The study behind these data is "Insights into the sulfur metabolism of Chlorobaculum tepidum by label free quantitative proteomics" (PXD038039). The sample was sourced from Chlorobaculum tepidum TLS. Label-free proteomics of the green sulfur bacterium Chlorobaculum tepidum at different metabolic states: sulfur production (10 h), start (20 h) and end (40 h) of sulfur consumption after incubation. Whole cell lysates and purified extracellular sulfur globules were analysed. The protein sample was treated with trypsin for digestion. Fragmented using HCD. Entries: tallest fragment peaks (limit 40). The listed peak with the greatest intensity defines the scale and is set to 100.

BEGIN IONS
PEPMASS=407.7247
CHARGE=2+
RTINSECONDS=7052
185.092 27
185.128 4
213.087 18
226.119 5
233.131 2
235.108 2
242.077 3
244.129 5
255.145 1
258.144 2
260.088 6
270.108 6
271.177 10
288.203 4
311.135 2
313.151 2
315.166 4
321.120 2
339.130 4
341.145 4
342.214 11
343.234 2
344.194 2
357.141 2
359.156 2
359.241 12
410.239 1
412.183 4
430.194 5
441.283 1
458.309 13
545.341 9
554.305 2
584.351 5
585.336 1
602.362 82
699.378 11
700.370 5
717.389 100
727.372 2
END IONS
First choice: PDGSVALR, probability 0.99
PTMs: none; Precursor mass error: +0.5 ppm; Intensity explained: 91%; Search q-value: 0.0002; Precursor neutral mass: 813.435 Da; Termini: one end was not made by the enzyme; Residues whose order the peaks leave open: L7-R8
Fragment matches: 288.203 = y2; 359.241 = y3; 458.309 = y4; 545.341 = y5; 602.362 = y6; 717.389 = y7; 213.087 = b2; 270.108 = b3; 357.141 = b4; 271.177 = y2-NH3; 342.214 = y3-NH3; 441.283 = y4-NH3; 584.351 = y6-H2O; 585.336 = y6-NH3; 699.378 = y7-H2O; 700.370 = y7-NH3; 339.130 = b4-H2O; 185.092 = a2; 185.128 = internal-AL; 226.119 = internal-GSV-H2O; 242.077 = internal-DGS-H2O; 244.129 = internal-GSV; 258.144 = internal-SVA; 260.088 = internal-DGS; 315.166 = internal-GSVA; 359.156 = internal-DGSV